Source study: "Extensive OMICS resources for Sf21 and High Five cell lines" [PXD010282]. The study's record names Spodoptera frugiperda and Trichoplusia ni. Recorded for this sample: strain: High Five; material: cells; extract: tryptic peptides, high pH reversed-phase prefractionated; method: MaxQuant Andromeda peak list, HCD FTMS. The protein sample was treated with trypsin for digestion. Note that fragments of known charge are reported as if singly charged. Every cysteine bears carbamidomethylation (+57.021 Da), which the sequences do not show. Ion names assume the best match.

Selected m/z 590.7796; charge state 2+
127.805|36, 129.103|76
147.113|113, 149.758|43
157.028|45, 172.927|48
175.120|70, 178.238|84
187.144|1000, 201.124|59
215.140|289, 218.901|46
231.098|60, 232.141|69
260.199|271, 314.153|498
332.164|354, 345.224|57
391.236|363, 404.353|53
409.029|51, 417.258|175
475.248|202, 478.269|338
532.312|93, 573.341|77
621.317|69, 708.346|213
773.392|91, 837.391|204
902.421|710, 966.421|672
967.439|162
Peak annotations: 187.14 (a2) | 902.42 (y8-CH4SO) | 966.42 (y8) | 215.14 (b2) | 708.35 (y6) | 837.39 (y7) | 175.12 (y1) | 232.14 (y2) | 345.22 (y3)
Sequence: TLEESM[Oxidation]ELGR, 99%
Modifications: oxidation on M6
Chemical formula: C47H81N13O20S
Monoisotopic mass: 1179.5442 Da
Observed mass: 1179.545 Da